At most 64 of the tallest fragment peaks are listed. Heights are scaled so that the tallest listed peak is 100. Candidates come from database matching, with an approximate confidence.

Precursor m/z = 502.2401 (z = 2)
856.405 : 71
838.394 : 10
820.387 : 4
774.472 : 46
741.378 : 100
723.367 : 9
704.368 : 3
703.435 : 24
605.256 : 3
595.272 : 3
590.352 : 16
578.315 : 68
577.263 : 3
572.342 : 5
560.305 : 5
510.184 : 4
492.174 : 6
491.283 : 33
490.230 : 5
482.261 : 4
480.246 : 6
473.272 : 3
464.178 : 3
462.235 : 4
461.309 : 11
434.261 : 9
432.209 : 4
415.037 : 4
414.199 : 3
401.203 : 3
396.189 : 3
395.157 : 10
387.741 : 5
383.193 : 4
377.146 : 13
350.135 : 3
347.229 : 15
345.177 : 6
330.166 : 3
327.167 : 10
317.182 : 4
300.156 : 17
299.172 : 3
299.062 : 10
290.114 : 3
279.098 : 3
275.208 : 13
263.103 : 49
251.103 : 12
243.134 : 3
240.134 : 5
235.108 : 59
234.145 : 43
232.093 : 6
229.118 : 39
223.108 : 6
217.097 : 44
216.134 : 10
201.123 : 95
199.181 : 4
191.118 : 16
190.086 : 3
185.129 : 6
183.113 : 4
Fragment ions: int SI-H2O = 183.113, int SI = 201.123, y2-H2O = 216.134, int YS-CO = 223.108, int SGS = 232.093, y2 = 234.145, a2 = 235.108, int YS = 251.103, b2 = 263.103, int DY = 279.098, int SGSI = 345.177, y3 = 347.229, int YSGS = 395.157, y4 = 434.261, y5-H2O = 473.272, y5 = 491.283, y6-H2O = 560.305, y6 = 578.315, y7-H2O = 723.367, y7 = 741.378, y8-H2O = 838.394, y8 = 856.405
Call: FDYSGSISK [0.99]
Modified residues: none; Calculated mass: 1002.4658 Da; Bond coverage: 7 of 8; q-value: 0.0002; Source protein: TonB-dependent receptor-related protein (CT0935, Q8KDV9); Protein's organism: Chlorobaculum tepidum; Observed mass: 1002.466 Da
Another precursor seems to contribute: DLALESVKK (2+), giving b2 = 229.118, y2 = 275.208, b3 = 300.156, y4 = 461.309, y5 = 590.352, y6 = 703.435, y7 = 774.472

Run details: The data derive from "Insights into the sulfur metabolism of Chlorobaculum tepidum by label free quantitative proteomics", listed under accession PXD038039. Species of origin: Chlorobaculum tepidum TLS. The sample: material: extracellular sulfur globules; time: 20 hours post incubation. Proteins were digested with trypsin. Which fragmentation method? HCD.